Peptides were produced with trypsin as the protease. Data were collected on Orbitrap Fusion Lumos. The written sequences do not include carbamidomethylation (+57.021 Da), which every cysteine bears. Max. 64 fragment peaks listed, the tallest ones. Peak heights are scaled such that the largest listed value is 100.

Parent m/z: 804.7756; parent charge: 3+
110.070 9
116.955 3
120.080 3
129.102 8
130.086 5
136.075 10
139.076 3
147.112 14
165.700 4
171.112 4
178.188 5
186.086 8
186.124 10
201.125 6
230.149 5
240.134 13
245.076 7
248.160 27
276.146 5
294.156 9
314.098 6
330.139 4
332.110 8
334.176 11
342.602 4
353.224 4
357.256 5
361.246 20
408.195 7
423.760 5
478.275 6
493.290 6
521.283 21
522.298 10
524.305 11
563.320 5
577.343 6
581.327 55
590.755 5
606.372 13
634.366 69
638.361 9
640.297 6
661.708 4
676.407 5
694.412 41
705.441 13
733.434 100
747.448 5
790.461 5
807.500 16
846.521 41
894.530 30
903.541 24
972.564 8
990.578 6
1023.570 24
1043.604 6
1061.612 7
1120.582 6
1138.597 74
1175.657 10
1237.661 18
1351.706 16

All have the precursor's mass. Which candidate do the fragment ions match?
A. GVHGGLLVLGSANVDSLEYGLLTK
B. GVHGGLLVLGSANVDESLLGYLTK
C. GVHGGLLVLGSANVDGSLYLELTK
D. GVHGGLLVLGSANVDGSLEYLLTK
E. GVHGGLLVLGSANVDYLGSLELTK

B; GVHGGLLVLGSANVDESLLGYLTK. Count the b and y ions that match: 19 for A, 23 for B, 18 for C, 18 for D and 18 for E.

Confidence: very high
Assigned peaks: 733.434 b8; 1138.597 y10; 634.366 b7; 581.327 y5; 846.521 b9; 694.412 y6; 894.530 y8; 248.160 y2; 1023.570 y9; 903.541 b10; 521.283 b6; 361.246 y3; 1237.661 y11; 807.500 y7; 1351.706 y12; 147.112 y1; 606.372 a7; 705.441 a8; 334.176 internal LGY; 524.305 y4; 1175.657 b13; 136.075 imm(Y); 522.298 b12-H2O++; 110.070 imm(H); 294.156 b3; 332.110 internal DES; 972.564 b11-H2O; 186.086 internal AN; 129.102 a2; 408.195 b5; 245.076 internal DE; 1061.612 b12; 1043.604 b12-H2O; 990.578 b11; 493.290 a6; 314.098 internal DES-H2O; 201.125 internal SL; 1120.582 y10-H2O; 423.760 b9++; 230.149 y2-H2O; 276.146 b3-H2O; 130.086 y1-NH3; 790.461 y7-NH3; 676.407 y6-H2O; 563.320 y5-H2O; 330.139 internal GSAN; 171.112 internal GL